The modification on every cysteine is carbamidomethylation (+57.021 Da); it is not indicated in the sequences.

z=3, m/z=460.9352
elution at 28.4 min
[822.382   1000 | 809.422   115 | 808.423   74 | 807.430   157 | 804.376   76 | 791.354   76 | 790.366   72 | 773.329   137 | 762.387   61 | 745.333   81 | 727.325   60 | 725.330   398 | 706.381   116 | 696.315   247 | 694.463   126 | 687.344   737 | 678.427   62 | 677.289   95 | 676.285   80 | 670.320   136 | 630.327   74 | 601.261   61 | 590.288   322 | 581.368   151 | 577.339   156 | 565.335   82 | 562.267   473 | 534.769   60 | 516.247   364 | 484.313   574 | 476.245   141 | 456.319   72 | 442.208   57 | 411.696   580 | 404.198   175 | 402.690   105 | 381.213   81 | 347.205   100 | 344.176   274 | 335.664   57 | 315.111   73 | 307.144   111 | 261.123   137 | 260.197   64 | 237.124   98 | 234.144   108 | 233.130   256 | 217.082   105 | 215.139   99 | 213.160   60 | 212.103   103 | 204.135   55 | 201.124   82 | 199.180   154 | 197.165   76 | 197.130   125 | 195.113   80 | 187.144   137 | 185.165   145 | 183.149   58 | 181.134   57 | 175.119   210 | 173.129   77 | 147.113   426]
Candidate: KIEIPLPNETAR (99%)
Mods: none
Molecular formula: C61H105N17O19
Monoisotopic mass: 1379.7773 Da
Error: +4.7 ppm
Share of listed intensity explained: 28%
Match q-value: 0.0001
Observed mass: 1379.784 Da
Stretches of unproven order: K1-I4, T10-A11
Peak labels: [(175.119, "y1"), (347.205, "y3"), (476.245, "y4"), (590.288, "y5"), (687.344, "y6"), (344.176, "y6(2+)"), (484.313, "b4"), (581.368, "b5"), (694.463, "b6"), (670.320, "y6-NH3"), (335.664, "y6-NH3(2+)"), (234.144, "b4-NH3(2+)"), (456.319, "a4")]

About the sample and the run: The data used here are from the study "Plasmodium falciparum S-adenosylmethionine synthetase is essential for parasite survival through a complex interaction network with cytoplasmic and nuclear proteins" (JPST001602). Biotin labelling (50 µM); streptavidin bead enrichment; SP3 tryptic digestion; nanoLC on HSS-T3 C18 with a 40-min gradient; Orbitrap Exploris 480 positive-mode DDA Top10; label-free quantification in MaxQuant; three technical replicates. Sample conditions: organism: Plasmodium falciparum; strain: NF54; extract: streptavidin pull-down of biotinylated proteins; method: nanoLC-MS/MS Orbitrap Exploris 480 DDA positive mode. Cleavage enzyme: trypsin. Ions fragmented via HCD.